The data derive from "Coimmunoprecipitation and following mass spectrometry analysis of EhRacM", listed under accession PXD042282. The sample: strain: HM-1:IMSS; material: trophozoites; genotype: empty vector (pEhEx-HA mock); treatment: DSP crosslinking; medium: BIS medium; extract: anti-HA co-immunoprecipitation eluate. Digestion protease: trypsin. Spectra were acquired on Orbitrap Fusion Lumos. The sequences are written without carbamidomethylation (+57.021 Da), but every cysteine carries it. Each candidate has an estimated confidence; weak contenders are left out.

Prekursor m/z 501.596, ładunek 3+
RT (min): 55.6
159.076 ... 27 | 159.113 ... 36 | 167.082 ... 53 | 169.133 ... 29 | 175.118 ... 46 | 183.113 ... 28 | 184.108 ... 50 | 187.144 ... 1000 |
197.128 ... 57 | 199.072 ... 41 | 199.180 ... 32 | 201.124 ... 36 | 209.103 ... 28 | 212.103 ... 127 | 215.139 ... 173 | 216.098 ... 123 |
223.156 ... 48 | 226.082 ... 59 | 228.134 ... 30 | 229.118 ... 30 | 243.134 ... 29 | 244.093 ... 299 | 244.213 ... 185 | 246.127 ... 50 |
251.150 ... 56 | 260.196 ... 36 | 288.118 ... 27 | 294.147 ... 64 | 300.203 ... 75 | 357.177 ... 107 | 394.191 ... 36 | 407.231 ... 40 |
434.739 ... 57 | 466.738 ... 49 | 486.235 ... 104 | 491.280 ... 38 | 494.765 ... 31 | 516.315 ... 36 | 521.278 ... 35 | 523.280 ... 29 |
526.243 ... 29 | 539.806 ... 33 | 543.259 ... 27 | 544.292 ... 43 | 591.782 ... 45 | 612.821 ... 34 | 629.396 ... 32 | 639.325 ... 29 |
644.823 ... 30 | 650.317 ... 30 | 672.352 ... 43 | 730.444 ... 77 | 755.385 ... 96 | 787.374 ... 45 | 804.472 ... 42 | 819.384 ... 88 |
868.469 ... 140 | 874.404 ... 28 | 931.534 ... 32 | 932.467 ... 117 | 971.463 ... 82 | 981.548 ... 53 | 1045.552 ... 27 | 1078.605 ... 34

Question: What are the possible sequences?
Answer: TLNEILM[+15.9949]QHIM[+15.9949]K (confidence 99%)

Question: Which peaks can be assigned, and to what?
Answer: 187.144 a2+ | 197.128 b2-H2O+ | 215.139 b2+ | 294.147 y2+ | 357.177 int LNE | 407.231 y3+ | 434.739 y7-CH4SO++ | 466.738 y7++ | 491.280 y8-CH4SO++ | 523.280 y8++ | 526.243 int LM[+15.9949]QH | 544.292 y4+ | 612.821 y10-CH4SO++ | 644.823 y10++ | 672.352 y5+ | 755.385 y6-CH4SO+ | 819.384 y6+ | 868.469 y7-CH4SO+ | 932.467 y7+ | 981.548 y8-CH4SO+ | 1045.552 y8+

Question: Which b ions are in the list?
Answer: b2.

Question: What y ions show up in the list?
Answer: y2, y3, y4, y5, y6, y7, y8 and y10.

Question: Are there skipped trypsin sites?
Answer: No.